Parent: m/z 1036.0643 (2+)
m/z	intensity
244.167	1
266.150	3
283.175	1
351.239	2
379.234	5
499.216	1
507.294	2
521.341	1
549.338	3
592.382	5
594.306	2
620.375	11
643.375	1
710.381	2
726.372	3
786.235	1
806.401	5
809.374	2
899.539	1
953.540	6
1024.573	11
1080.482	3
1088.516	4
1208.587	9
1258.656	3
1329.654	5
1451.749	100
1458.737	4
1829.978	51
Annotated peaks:
244.167  y2 +PK
643.375  y6
953.540  y9 +PNV
1024.573  y10 +A
1451.749  y14
726.372  y14(2+)
1829.978  y18
507.294  b6
620.375  b7 +L
1329.654  b14
592.382  a7
266.150  internal APP
379.234  internal LAPP
499.216  internal PQSDA
Hits:
1. GLAPPALPQSDAPNVAAEKPK, probability 0.90
Monoisotopic mass: 2070.1110 Da
Precursor mass error: +1.5 ppm
Bonds covered: 8 of 20
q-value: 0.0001
From protein: Cytochrome b6-f complex subunit petO, chloroplastic (PETO, Q9LLC6)
Order not shown by the fragments: G1-A3, P4-A6, P8-D11, P13-N14, A16-K19, P20-K21

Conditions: Organism: Chlamydomonas reinhardtii. Conditions of this sample: material: cells, membrane-enriched pellet; treatment: UV-B; time: 16 h; medium: High Salt Medium. Digest: trypsin. The peptides were measured on Q Exactive HF.